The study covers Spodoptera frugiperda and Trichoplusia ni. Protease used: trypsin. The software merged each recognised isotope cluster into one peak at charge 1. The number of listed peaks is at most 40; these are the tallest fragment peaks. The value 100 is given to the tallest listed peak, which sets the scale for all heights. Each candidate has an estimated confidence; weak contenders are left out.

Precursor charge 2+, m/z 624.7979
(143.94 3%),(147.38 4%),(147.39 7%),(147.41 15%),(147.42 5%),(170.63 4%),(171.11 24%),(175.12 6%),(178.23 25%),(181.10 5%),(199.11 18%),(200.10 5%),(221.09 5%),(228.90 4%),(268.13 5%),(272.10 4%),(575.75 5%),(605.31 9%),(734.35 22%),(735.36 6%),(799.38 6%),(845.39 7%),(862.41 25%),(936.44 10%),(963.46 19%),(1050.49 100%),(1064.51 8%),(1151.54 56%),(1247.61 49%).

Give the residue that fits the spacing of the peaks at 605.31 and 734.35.
Peak-to-peak difference 129.04; matches glutamate (E), residue mass 129.04.

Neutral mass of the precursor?
The calculation (m/z − 1.00728) × 2 returns 1247.581 Da.

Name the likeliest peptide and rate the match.
PTSTQEADLMR (confidence 99%)

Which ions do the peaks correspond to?
* 175.12 = y1
* 605.31 = y5
* 734.35 = y6
* 862.41 = y7
* 963.46 = y8
* 1050.49 = y9
* 1151.54 = y10
* 199.11 = b2
* 845.39 = y7-NH3
* 181.10 = b2-H2O
* 268.13 = b3-H2O
* 171.11 = a2

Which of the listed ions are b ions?
b2.

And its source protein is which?
Actin-related protein 2/3 complex subunit 3 (LOC113503053, A0A7E5WIQ5, Trichoplusia ni), residues 120 to 130.